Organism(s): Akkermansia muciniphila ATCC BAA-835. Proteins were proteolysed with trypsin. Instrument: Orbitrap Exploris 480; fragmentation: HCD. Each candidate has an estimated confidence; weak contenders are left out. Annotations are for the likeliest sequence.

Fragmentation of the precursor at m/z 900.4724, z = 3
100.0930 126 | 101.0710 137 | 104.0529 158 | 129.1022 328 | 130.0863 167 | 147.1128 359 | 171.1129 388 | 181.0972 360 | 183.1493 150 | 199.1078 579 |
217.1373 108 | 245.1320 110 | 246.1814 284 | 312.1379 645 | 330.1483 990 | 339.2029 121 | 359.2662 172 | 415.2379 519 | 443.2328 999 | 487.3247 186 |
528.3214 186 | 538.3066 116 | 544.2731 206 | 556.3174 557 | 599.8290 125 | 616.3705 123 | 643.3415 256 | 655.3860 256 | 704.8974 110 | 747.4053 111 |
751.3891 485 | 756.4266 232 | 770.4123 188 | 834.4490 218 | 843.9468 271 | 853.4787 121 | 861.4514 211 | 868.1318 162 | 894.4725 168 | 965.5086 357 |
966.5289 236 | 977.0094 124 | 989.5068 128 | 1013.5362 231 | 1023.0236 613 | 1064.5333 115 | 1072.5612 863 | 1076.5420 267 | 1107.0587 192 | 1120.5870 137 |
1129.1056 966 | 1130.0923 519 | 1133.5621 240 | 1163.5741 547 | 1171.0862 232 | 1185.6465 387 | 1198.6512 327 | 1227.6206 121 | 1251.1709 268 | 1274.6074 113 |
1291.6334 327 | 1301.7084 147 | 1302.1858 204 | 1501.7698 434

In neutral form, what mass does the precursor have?
Take the m/z, subtract 1.00728, multiply what remains by 3, and you get 2698.395 Da.

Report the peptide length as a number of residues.
A total of 24 residues.

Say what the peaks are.
y1+ +K	147.1128
y2+ +V	246.1814
y3+ +L	359.2662
y4+ +Q	487.3247
y5+ +E	616.3705
y6+ +M	747.4053
y7+ +N	861.4514
y8+ +Q	989.5068
y9+ +S	1076.5420
y10+ +S	1163.5741
y11+ +Q	1291.6334
y13+ +PI	1501.7698
y13++	751.3891
y15++ +GK	843.9468
y17++ +KD	965.5086
y18++ +D	1023.0236
y19++ +V	1072.5612
y20++ +L	1129.1056
y21++ +I	1185.6465
y22++ +M	1251.1709
y22+++	834.4490
y23+++ +T	868.1318
b2+ +PT	199.1078
b3+ +M	330.1483
b4+ +I	443.2328
b5+ +L	556.3174
b6+ +V	655.3860
b7+ +D	770.4123
b9+ +KD	1013.5362
b11+ +GK	1198.6512
b11++	599.8290
b13++ +PI	704.8974
b18++	977.0094
b20++ +ME	1107.0587
b21++ +Q	1171.0862
b22++ +L	1227.6206
y1-H2O+	129.1022
y1-NH3+	130.0863
y11-NH3+	1274.6074
y20-NH3++	1120.5870
b2-H2O+	181.0972
b3-H2O+	312.1379
b5-H2O+	538.3066
a2+	171.1129
a4+	415.2379
a5+	528.3214
prec-H2O+++	894.4725
internal MI-CO	217.1373
internal MI	245.1320
internal PIQ	339.2029
Q immonium	101.0710
M immonium	104.0529

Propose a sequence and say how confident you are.
PTMILVDKDGKPIQSSQNMEQLVK
Match probability: 0.99